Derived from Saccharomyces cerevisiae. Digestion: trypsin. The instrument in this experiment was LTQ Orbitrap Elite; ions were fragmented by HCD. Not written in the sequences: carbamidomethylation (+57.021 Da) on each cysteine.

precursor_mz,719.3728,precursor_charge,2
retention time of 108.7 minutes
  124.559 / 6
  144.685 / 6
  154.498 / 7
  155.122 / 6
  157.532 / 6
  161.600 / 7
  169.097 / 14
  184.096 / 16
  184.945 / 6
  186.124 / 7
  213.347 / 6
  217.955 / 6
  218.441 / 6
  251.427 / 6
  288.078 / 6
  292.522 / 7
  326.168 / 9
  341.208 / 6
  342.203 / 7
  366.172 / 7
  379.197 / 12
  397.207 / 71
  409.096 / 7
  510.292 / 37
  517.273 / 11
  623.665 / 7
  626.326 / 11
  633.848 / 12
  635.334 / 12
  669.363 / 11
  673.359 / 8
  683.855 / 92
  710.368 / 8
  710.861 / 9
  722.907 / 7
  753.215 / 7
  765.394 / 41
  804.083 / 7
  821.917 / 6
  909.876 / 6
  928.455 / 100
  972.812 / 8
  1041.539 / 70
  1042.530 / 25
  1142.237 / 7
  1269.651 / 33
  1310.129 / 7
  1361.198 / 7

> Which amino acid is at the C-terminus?
Arginine, written R.

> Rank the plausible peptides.
* APK(+100.02)IYTFDQVR 99%

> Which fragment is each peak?
928.455 = y7; 683.855 = y10++; 397.207 = b3; 1041.539 = y8; 765.394 = y6; 510.292 = b4; 1269.651 = y9; 169.097 = b2; 635.334 = y9++; 379.197 = b3-H2O; 517.273 = y4; 626.326 = y9-H2O++; 710.861 = p-NH3++; 710.368 = p-H2O++; 673.359 = b5; 342.203 = K(+100.02)I internal

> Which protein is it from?
Thiosulfate sulfurtransferase RDL2, mitochondrial (RDL2, Q08742), residues 29 to 39.

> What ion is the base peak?
The m/z 928.455 peak is y7, meaning the last 7 residues (YTFDQVR), charge 1+.

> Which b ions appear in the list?
b2, b3, b4 and b5.

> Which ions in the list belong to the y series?
y4, y6, y7, y8, y9 and y10.